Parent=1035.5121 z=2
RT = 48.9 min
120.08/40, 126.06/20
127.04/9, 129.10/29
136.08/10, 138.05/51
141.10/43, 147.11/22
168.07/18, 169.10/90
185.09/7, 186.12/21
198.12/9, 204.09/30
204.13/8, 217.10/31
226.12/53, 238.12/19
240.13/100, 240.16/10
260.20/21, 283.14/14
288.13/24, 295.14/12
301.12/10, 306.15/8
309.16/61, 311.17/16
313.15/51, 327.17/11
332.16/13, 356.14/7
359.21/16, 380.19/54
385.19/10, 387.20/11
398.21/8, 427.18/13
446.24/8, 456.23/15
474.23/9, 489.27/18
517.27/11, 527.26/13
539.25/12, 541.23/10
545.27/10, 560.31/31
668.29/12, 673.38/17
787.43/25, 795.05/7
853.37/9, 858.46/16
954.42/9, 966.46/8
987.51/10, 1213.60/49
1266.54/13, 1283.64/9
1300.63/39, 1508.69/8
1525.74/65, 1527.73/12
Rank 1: FSAPAAPQSPEEANLANDLK
Chance of being right: 99%
Lower-ranked matches: none found
Modifications: none; Chemical formula: C90H140N24O32; Calculated mass: 2069.0065 Da; Error: +1.5 ppm; Measured neutral mass: 2069.010 Da; Order taken from the database: F1-A3, P4-A5, P7-Q8, P10-E11, N17-D18
Explained peaks:
- 240.13: int. APA
- 1525.74: y14
- 313.15: int. PQS
- 1213.60: y11
- 120.08: immonium F
- 1300.63: y12
- 560.31: y5
- 217.10: b2-H2O
- 129.10: y1-H2O
- 787.43: y7
- 288.13: b3-H2O
- 147.11: y1
- 260.20: y2
- 489.27: y4
- 673.38: y6
- 858.46: y8
- 311.17: int. APAA
- 456.23: b5-H2O
- 427.18: int. PEEA
- 527.26: b6-H2O
- 1266.54: b13-NH3
- 295.14: int. PQS-H2O
- 668.29: int. PQSPEE
- 517.27: a6
- 327.17: int. SAPA
- 301.12: int. AND
- 385.19: b4-H2O
- 987.51: y9
- 545.27: b6
- 474.23: b5
- 306.15: b3
- 356.14: int. PEE

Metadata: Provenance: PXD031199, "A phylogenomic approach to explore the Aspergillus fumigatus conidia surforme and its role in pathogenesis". Conditions of this sample: material: conidial surface peptides (trypsin shaving); medium: potato dextrose agar. Cleaved with trypsin. Tandem mass spectra were obtained on Q Exactive HF.